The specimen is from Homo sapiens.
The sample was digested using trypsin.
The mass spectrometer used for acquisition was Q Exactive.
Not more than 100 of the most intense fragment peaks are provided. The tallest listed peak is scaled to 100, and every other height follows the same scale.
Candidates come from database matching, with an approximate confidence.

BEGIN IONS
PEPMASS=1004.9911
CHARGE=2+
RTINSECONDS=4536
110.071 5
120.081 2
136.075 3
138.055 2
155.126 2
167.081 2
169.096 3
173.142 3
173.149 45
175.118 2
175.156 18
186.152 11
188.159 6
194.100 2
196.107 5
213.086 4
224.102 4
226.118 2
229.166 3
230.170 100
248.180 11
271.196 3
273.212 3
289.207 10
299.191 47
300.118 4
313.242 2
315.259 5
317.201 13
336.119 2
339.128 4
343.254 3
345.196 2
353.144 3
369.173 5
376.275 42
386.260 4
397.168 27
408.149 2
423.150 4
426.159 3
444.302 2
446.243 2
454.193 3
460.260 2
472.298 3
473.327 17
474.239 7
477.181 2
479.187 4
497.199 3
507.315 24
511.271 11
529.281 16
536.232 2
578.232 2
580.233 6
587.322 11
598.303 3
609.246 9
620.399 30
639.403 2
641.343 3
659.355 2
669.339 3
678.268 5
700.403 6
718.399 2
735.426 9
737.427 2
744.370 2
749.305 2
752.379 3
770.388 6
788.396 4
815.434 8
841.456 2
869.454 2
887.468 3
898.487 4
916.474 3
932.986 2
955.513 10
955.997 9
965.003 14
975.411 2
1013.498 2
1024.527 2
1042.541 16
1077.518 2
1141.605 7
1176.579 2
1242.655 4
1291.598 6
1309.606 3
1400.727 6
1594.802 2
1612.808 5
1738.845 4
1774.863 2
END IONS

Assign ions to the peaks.
376.275 [y1 +K[TMT6plex]]; 507.315 [y2 +M]; 620.399 [y3 +I]; 735.426 [y4 +D]; 898.487 [y5 +Y]; 955.513 [y6 +G]; 1042.541 [y7 +S]; 1141.605 [y8 +V]; 1242.655 [y9 +T]; 1400.727 [y11 +SA]; 1612.808 [y13 +PD]; 397.168 [b1 +[TMT6plex]-S[Phospho]]; 609.246 [b3 +PD]; 718.399 [y4-NH3]; 1024.527 [y7-H2O]; 1594.802 [y13-H2O]; 511.271 [b3-H3PO4]; 598.303 [b4-H3PO4]; 678.268 [b4-H2O]; 669.339 [b5-H3PO4]; 749.305 [b5-H2O]; 770.388 [b6-H3PO4]; 869.454 [b7-H3PO4]; 1013.498 [b9-H3PO4]; 1176.579 [b10-H3PO4]; 1291.598 [b11-H3PO4]; 369.173 [a1]; 955.997 [precursor-H3PO4^2]; 300.118 [PDS internal]; 336.119 [GYD internal]; 423.150 [SGYD internal]; 136.075 [Y immonium]; 230.170 [whole tag]

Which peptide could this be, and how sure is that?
{"[TMT6plex]-S[Phospho]PDSATVSGYDIMK[TMT6plex]": "99%"}

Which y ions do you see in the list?
y1, y2, y3, y4, y5, y6, y7, y8, y9, y11 and y13.

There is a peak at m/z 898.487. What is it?
The ion y5 gives the peak at m/z 898.487; it corresponds to the last 5 residues (YDIMK), charge 1+.

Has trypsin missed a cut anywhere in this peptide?
No missed sites.